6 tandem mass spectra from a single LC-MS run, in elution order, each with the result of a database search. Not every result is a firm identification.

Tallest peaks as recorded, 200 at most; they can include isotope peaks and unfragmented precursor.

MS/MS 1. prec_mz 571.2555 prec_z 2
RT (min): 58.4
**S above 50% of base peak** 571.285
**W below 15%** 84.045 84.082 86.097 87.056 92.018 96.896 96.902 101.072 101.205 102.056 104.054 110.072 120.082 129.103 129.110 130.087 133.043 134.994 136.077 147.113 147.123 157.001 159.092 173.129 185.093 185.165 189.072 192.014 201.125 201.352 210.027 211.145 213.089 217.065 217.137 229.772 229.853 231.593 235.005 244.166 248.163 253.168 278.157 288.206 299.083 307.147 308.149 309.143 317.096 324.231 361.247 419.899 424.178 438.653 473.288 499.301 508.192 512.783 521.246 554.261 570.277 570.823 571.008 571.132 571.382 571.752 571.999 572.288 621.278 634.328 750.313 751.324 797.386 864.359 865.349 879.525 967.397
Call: M[Oxidation]S[Dehydrated]QYLENMK
Assignment confidence: high
Close rivals: none found
Precursor mass error: +1.8 ppm
Assigned peaks:
84.045: imm E-H2O
84.082: imm K-NH3
86.097: imm L/I
87.056: imm N
101.072: imm Q
102.056: imm E
104.054: imm M
129.103: y1-H2O
130.087: y1-NH3
136.077: imm Y
147.113: y1
189.072: a2
217.065: b2
278.157: y2
508.192: b4
521.246: y4
621.278: b5
634.328: y5
750.313: b6
797.386: y6
864.359: b7

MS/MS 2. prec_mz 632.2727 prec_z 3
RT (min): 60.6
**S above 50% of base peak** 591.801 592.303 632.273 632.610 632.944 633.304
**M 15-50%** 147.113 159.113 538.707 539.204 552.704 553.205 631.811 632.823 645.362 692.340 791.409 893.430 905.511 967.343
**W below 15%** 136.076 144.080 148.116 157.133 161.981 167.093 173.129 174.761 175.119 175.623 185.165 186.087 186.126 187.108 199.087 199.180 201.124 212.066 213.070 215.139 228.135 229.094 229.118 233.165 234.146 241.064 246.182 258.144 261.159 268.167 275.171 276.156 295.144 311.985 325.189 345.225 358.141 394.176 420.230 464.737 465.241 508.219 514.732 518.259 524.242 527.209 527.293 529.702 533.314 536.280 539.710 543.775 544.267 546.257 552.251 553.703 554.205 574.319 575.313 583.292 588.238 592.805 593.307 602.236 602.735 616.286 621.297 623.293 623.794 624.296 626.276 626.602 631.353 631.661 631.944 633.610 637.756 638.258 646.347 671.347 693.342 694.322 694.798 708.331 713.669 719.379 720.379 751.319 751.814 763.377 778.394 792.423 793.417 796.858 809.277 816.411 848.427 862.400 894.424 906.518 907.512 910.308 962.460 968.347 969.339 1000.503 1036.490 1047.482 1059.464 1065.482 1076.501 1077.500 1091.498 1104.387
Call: C[Pyro-carbamidomethyl]YRC[Carbamidomethyl]GETGHVAINC[Carbamidomethyl]SK
Assignment confidence: moderate
Close rivals: none found
Assigned peaks:
136.076: imm Y
147.113: y1
148.116: y1 isotope
234.146: y2
394.176: y3
464.737: y8 2+
465.241: y8 2+ isotope
508.219: y4
543.775: y10 2+
552.704: b9 2+
553.205: b9 2+ isotope
553.703: b9 2+ 2nd isotope
554.205: b9 2+ 3rd isotope
602.236: b10 2+
602.735: b10 2+ isotope
621.297: y5
626.276: prec-H2O 3+
626.602: prec-NH3 3+
632.273: prec 3+
632.610: prec 3+ isotope
632.944: prec 3+ 2nd isotope
637.756: b11 2+
638.258: b11 2+ isotope
692.340: y6
693.342: y6 isotope
751.319: b13 2+
751.814: b13 2+ isotope
791.409: y7
809.277: b6
910.308: b7
967.343: b8
968.347: b8 isotope
1104.387: b9

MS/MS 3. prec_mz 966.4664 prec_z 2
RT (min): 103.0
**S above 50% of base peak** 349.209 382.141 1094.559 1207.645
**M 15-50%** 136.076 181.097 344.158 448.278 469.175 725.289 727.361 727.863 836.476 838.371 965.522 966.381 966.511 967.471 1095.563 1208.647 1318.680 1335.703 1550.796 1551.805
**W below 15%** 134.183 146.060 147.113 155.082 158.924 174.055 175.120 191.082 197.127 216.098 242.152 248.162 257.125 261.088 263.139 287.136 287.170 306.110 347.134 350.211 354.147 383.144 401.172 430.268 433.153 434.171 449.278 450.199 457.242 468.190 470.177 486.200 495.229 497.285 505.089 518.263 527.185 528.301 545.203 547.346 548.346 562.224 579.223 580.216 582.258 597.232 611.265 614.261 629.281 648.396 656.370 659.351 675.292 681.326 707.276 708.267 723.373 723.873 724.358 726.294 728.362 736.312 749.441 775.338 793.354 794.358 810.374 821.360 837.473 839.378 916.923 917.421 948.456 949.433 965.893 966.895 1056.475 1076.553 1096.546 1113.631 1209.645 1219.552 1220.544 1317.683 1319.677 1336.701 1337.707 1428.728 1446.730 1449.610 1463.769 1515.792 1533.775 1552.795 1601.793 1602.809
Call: YW[Dioxidation]SQQIEESTTVVTTK
Assignment confidence: high
Close rivals: none found
Precursor mass error: +1.2 ppm
Assigned peaks:
136.076: imm Y
147.113: y1
216.098: int. SQ
242.152: int. QI
248.162: y2
257.125: int. QQ
306.110: int. W[Dioxidation]S
344.158: int. SQQ
349.209: y3
350.211: y3 isotope
354.147: a2
382.141: b2
383.144: b2 isotope
430.268: y4-H2O
434.171: int. W[Dioxidation]SQ
448.278: y4
449.278: y4 isotope
457.242: int. SQQI
469.175: b3
470.177: b3 isotope
547.346: y5
548.346: y5 isotope
562.224: int. W[Dioxidation]SQQ
579.223: b4-H2O
597.232: b4
648.396: y6
659.351: y12-H2O 2+
707.276: b5-H2O
708.267: b5-NH3
723.373: y13-H2O 2+
723.873: y13-H2O 2+ isotope
725.289: b5
726.294: b5 isotope
749.441: y7
836.476: y8
837.473: y8 isotope
838.371: b6
839.378: b6 isotope
1076.553: y10-H2O
1094.559: y10
1095.563: y10 isotope
1207.645: y11
1208.647: y11 isotope
1209.645: y11 2nd isotope
1317.683: y12-H2O
1318.680: y12-NH3
1319.677: y12-NH3 isotope
1335.703: y12
1336.701: y12 isotope
1337.707: y12 2nd isotope
1446.730: y13-NH3
1463.769: y13
1533.775: y14-NH3
1550.796: y14
1551.805: y14 isotope

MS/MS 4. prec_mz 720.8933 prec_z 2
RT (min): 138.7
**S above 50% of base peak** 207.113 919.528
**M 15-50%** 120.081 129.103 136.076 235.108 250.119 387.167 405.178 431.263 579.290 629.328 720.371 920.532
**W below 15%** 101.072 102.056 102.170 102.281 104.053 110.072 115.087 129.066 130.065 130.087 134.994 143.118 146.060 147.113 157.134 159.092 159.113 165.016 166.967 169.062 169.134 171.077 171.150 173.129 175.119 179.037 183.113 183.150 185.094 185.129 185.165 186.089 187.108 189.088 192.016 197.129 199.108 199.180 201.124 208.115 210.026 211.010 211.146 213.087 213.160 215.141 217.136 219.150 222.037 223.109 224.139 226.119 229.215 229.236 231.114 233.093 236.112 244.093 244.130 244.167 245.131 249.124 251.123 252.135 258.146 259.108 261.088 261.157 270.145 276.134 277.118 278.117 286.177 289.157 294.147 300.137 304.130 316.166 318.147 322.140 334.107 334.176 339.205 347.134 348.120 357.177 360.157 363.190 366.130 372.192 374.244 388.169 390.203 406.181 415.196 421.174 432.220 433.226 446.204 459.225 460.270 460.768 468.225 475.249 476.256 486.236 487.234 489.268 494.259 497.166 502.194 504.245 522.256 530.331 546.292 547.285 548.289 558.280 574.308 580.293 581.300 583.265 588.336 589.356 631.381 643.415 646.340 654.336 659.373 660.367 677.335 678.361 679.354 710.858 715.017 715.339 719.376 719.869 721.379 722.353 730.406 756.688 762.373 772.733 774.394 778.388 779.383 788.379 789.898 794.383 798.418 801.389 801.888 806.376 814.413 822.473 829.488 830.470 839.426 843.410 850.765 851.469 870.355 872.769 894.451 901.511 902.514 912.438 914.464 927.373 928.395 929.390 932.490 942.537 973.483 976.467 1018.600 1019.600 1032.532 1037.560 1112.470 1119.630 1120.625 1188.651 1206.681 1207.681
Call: SFSTVP[Oxidation]YIVGINK
Assignment confidence: moderate
Close rivals: none found
Assigned peaks:
120.081: imm F
129.103: y1-H2O
130.087: y1-NH3
136.076: imm Y
147.113: y1
171.077: int. ST-H2O
173.129: int. TV-CO
183.113: int. TV-H2O
185.165: int. IV-CO
189.088: int. ST
201.124: int. TV
207.113: a2
208.115: a2 isotope
213.160: int. IV
235.108: b2
236.112: b2 isotope
244.130: y2-NH3
249.124: int. P[Oxidation]Y-CO
261.157: y2
277.118: int. P[Oxidation]Y
294.147: a3
304.130: b3-H2O
322.140: b3
374.244: y3
390.203: int. P[Oxidation]YI
405.178: b4-H2O
406.181: b4-H2O isotope
431.263: y4
460.270: y8 2+
460.768: y8 2+ isotope
489.268: int. VP[Oxidation]YI
494.259: a5
504.245: b5-H2O
522.256: b5
530.331: y5
546.292: int. P[Oxidation]YIVG
643.415: y6
919.528: y8
920.532: y8 isotope
1018.600: y9
1019.600: y9 isotope
1119.630: y10
1120.625: y10 isotope
1188.651: y11-H2O
1206.681: y11
1207.681: y11 isotope

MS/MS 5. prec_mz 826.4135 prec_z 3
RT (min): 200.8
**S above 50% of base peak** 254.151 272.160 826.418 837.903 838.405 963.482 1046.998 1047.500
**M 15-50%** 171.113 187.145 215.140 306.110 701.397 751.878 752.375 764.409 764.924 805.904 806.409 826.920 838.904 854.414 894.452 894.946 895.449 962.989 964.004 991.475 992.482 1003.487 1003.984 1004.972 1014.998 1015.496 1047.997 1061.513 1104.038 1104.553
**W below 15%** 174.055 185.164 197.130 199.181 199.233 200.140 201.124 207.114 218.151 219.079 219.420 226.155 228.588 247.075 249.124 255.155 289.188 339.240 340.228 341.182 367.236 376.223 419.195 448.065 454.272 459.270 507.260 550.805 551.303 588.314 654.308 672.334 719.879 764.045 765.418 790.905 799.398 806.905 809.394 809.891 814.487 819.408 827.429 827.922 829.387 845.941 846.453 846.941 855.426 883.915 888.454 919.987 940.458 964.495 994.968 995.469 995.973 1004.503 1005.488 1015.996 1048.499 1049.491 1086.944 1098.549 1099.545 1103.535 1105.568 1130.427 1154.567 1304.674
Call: GLTLSW[Dioxidation]IGDGNNILHSIM[Oxidation]MSAAK
Assignment confidence: high
Close rivals: none found
Precursor mass error: +3.9 ppm
Assigned peaks:
171.113: b2
187.145: int. LT-CO
197.130: int. LT-H2O
200.140: y2-H2O
201.124: y2-NH3
215.140: int. LT
218.151: y2
219.079: int. MS
254.151: b3-H2O
255.155: b3-H2O isotope
272.160: b3
289.188: y3
306.110: int. SW[Dioxidation]
367.236: b4-H2O
376.223: y4
419.195: y8-NH3 2+
454.272: b5-H2O
507.260: y5
672.334: b6-H2O
719.879: y14-CH4SO 2+
751.878: y14 2+
752.375: y14 2+ isotope
805.904: y16-CH4SO 2+
806.409: y16-CH4SO 2+ isotope
806.905: y16-CH4SO 2+ 2nd isotope
809.394: y15 2+
809.891: y15 2+ isotope
826.418: prec 3+
829.387: y16-NH3 2+
837.903: y16 2+
838.405: y16 2+ isotope
838.904: y16 2+ 2nd isotope
854.414: y8
894.452: y17 2+
894.946: y17 2+ isotope
895.449: y17 2+ 2nd isotope
991.475: y9
992.482: y9 isotope
994.968: y18-NH3 2+
995.469: y18-NH3 2+ isotope
995.973: y18-NH3 2+ 2nd isotope
1003.487: y18 2+
1003.984: y18 2+ isotope
1014.998: y19-CH4SO 2+
1015.496: y19-CH4SO 2+ isotope
1015.996: y19-CH4SO 2+ 2nd isotope
1046.998: y19 2+
1047.500: y19 2+ isotope
1047.997: y19 2+ 2nd isotope
1048.499: y19 2+ 3rd isotope
1103.535: y20 2+

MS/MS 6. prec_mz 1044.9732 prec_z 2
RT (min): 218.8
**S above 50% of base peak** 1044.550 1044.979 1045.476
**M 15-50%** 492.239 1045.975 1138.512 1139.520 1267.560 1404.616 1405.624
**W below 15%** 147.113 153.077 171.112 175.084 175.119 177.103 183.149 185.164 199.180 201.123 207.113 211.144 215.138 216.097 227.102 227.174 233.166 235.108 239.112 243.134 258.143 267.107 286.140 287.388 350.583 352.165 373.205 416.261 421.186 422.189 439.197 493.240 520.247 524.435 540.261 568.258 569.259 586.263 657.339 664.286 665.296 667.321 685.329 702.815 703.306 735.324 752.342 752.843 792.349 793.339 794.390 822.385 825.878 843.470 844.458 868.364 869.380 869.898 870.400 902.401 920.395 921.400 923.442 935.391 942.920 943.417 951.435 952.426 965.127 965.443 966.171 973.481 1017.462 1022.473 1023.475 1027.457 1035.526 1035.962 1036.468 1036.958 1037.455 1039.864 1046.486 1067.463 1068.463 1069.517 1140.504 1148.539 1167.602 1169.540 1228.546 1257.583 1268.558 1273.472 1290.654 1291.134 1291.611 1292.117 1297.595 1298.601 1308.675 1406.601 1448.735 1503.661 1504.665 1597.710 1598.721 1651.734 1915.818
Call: GFFSFVHEAFQGAGDMWR
Assignment confidence: very high
Close rivals: none found
Precursor mass error: +0.3 ppm
Termini: one end was not made by the enzyme
Assigned peaks:
175.119: y1
177.103: a2
207.113: int. FS-CO
235.108: int. FS
239.112: int. HE-CO
267.107: int. HE
352.165: b3
421.186: b4-H2O
422.189: b4-H2O isotope
439.197: b4
492.239: y3
493.240: y3 isotope
568.258: b5-H2O
569.259: b5-H2O isotope
586.263: b5
657.339: a6
664.286: y5
667.321: b6-H2O
685.329: b6
702.815: y12 2+
735.324: y6
752.342: y13 2+
752.843: y13 2+ isotope
792.349: y7
822.385: b7
825.878: y14 2+
869.380: y15 2+
902.401: y8-H2O
920.395: y8
921.400: y8 isotope
923.442: a8
942.920: y16 2+
943.417: y16 2+ isotope
951.435: b8
1022.473: b9
1023.475: b9 isotope
1035.962: prec-H2O 2+
1036.468: prec-H2O 2+ isotope
1044.979: prec 2+
1045.476: prec 2+ isotope
1045.975: prec 2+ 2nd isotope
1067.463: y9
1068.463: y9 isotope
1138.512: y10
1139.520: y10 isotope
1169.540: b10
1267.560: y11
1268.558: y11 isotope
1297.595: b11
1298.601: b11 isotope
1404.616: y12
1405.624: y12 isotope
1503.661: y13
1504.665: y13 isotope
1597.710: b15
1598.721: b15 isotope

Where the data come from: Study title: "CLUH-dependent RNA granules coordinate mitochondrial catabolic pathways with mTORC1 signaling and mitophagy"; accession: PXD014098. organism=Mus musculus. Digestion protease: trypsin. Precursors were fragmented using HCD; instrument: Q Exactive.